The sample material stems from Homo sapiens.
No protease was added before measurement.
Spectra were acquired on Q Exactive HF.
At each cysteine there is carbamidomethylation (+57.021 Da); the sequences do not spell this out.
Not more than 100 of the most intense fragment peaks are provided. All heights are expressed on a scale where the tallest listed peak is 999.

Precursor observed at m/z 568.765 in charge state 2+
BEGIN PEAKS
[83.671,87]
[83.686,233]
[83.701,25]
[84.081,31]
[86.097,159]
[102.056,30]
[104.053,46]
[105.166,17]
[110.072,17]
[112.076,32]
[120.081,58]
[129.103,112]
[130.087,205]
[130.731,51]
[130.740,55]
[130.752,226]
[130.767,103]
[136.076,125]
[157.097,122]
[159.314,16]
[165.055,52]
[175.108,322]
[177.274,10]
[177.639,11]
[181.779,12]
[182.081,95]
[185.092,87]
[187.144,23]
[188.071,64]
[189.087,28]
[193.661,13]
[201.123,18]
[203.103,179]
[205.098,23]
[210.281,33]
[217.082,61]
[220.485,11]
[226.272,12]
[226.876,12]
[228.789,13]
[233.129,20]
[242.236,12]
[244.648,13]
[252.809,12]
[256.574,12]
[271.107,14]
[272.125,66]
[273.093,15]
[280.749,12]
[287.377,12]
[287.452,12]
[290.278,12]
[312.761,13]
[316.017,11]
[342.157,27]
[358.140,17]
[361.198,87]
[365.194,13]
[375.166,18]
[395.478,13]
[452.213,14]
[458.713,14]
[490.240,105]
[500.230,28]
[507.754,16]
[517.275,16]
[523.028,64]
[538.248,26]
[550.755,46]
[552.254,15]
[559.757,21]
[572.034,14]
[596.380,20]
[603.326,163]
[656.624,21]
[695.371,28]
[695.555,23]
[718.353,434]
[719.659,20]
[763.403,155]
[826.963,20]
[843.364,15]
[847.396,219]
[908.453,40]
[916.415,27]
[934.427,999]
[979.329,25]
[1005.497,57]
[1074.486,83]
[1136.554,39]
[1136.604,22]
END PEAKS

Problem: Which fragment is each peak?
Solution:
205.098: y(1)
361.198: y(2)
490.240: y(3)
603.326: y(4)
718.353: y(5)
847.396: y(6)
934.427: y(7)
203.103: b(2)
916.415: y(7)-H2O
458.713: y(7)-H2O 2+
185.092: b(2)-H2O
272.125: b(3)-H2O
175.108: a(2)
559.757: precursor-H2O 2+
189.087: int TS
217.082: int SE
86.097: imm L/I
102.056: imm E

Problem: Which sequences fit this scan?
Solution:
  TTSEDIERW | 0.99